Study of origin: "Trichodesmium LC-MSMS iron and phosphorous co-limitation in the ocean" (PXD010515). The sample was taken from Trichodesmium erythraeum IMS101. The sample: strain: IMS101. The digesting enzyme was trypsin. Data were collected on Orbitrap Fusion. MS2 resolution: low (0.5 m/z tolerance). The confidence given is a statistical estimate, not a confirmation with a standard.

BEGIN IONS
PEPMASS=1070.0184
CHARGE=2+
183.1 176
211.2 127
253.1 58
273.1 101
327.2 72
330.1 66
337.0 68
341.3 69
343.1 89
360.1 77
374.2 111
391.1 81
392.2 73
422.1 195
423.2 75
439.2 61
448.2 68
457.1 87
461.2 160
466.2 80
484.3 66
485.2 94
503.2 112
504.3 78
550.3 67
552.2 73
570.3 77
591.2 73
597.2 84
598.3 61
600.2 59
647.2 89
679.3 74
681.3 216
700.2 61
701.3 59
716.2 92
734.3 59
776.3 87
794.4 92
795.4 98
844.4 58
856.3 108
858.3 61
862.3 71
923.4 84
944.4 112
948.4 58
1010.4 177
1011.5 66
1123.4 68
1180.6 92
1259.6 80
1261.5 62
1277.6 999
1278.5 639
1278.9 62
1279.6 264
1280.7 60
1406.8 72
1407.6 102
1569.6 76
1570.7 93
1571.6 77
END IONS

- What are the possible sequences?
  SGQSPIYEPGLSELMQSSTK, 0.99

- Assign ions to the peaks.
  m/z 1277.6: y12
m/z 1278.5: y12+i
m/z 681.3: y6
m/z 422.1: y4
m/z 1010.4: y9
m/z 273.1: b3
m/z 716.2: b7-NH3
m/z 794.4: y7
m/z 1180.6: y11
m/z 343.1: b4-NH3
m/z 776.3: y7-H2O or y14-H2O²⁺
m/z 457.1: b5
m/z 923.4: y8
m/z 1259.6: y12-H2O
m/z 360.1: b4
m/z 570.3: b6
m/z 1569.6: y14
m/z 423.2: y4+i
m/z 552.2: b6-H2O
m/z 1406.8: y13
m/z 862.3: b8
m/z 1123.4: y10
m/z 550.3: y5
m/z 1011.5: y9+i
m/z 439.2: b5-H2O
m/z 844.4: b8-H2O

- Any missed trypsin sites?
  No.

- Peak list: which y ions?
  y4, y5, y6, y7, y8, y9, y10, y11, y12, y13 and y14.

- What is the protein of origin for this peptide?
  UDP-glucose 6-dehydrogenase (Tery_2477, Q111Y8), residues 57 to 76.